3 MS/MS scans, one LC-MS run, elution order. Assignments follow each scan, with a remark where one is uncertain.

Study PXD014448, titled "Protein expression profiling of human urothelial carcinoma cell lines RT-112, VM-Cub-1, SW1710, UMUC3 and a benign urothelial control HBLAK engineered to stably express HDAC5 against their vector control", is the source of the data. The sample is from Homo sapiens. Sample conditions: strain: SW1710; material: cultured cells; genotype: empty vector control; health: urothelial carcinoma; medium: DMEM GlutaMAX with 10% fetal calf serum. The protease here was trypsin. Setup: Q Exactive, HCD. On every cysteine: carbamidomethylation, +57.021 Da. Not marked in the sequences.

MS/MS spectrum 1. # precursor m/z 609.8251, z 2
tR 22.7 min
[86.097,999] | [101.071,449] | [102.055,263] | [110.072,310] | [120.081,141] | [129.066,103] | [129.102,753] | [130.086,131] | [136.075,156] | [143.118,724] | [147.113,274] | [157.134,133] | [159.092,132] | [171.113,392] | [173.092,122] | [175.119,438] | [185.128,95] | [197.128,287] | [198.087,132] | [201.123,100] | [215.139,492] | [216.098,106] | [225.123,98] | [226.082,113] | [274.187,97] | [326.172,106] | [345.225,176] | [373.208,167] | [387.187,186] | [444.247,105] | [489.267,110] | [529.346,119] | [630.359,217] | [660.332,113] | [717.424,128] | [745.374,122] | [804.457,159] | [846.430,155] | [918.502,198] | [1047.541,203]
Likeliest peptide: LAQGEYIAPEK
P(correct): 55%
Identified fragments:
| m/z | ion |
|---|---|
| 86.097 | imm. L/I |
| 101.071 | imm. Q |
| 102.055 | imm. E |
| 129.102 | y(1)-H2O |
| 130.086 | y(1)-NH3 |
| 136.075 | imm. Y |
| 147.113 | y(1) |
| 157.134 | a(2) |
| 185.128 | b(2) |
| 373.208 | y(3) |
| 444.247 | y(4) |
| 846.430 | b(8) |

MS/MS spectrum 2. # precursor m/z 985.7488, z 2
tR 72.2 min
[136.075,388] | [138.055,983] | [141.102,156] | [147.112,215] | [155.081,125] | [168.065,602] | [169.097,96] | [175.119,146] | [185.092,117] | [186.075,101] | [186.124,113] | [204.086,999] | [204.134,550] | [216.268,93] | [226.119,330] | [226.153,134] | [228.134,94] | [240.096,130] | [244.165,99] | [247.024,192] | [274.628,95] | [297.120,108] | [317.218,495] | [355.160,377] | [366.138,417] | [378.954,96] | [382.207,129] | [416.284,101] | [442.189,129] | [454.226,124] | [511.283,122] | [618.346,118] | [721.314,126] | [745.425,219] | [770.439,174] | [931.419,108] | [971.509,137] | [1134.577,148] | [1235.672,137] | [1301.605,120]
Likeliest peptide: none found

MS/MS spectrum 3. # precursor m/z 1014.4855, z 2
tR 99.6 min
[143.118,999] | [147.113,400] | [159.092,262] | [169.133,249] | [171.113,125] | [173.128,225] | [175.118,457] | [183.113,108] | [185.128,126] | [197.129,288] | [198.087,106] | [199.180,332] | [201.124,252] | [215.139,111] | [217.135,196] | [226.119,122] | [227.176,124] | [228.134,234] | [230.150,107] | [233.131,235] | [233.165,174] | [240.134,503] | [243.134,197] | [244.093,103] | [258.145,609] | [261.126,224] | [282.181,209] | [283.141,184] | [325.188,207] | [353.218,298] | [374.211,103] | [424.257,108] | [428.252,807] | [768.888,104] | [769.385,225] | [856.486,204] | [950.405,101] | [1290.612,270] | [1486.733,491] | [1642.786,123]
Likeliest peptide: not identified